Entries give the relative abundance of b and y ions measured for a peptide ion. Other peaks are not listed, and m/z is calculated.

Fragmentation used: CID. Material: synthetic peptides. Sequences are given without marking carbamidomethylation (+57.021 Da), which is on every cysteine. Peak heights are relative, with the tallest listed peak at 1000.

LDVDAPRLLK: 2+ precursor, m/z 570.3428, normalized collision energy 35
* 229.118 | 100 <b2>
* 260.197 | 20 <y2>
* 328.187 | 30 <b3>
* 349.240 | 170 <y6++>
* 373.281 | 20 <y3>
* 384.206 | 10 <b7++>
* 406.753 | 50 <y7++>
* 440.748 | 20 <b8++>
* 443.214 | 160 <b4>
* 456.287 | 1000 <y8++>
* 497.290 | 20 <b9++>
* 513.801 | 130 <y9++>
* 514.251 | 120 <b5>
* 529.382 | 20 <y4>
* 626.435 | 300 <y5>
* 697.472 | 420 <y6>
* 767.405 | 20 <b7>
* 812.499 | 230 <y7>
* 880.489 | 40 <b8>
* 911.567 | 80 <y8>
* 993.573 | 140 <b9>
* 1026.594 | 20 <y9>

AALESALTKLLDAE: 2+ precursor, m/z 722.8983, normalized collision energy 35
* 219.098 | 70 <y2>
* 334.124 | 210 <y3>
* 385.208 | 40 <b4>
* 443.256 | 30 <b9++>
* 447.209 | 100 <y4>
* 472.240 | 30 <b5>
* 487.282 | 20 <y9++>
* 499.798 | 50 <b10++>
* 543.277 | 130 <b6>
* 556.340 | 100 <b11++>
* 560.293 | 160 <y5>
* 595.319 | 40 <y11++>
* 613.853 | 330 <b12++>
* 649.372 | 780 <b13++>
* 651.861 | 50 <y12++>
* 656.361 | 350 <b7>
* 687.380 | 190 <y13++>
* 688.388 | 340 <y6>
* 757.409 | 170 <b8>
* 789.435 | 350 <y7>
* 885.504 | 190 <b9>
* 902.519 | 260 <y8>
* 973.556 | 70 <y9>
* 998.588 | 310 <b10>
* 1060.589 | 80 <y10>
* 1111.672 | 1000 <b11>
* 1189.631 | 20 <y11>
* 1226.699 | 530 <b12>
* 1297.736 | 60 <b13>

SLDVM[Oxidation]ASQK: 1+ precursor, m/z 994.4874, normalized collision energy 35
* 316.150 | 56 <b3>
* 362.203 | 300 <y3>
* 415.219 | 133 <b4>
* 433.241 | 400 <y4>
* 562.254 | 122 <b5>
* 580.276 | 300 <y5>
* 633.291 | 156 <b6>
* 679.344 | 1000 <y6>
* 720.323 | 122 <b7>
* 794.371 | 267 <y7>
* 848.382 | 233 <b8>

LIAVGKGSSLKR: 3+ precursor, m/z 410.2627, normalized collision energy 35
* 227.175 | 60 <b2>
* 298.213 | 10 <b3>
* 416.754 | 50 <y8++>
* 466.288 | 90 <y9++>
* 501.806 | 1000 <y10++>
* 558.348 | 80 <y11++>
* 647.383 | 20 <y6>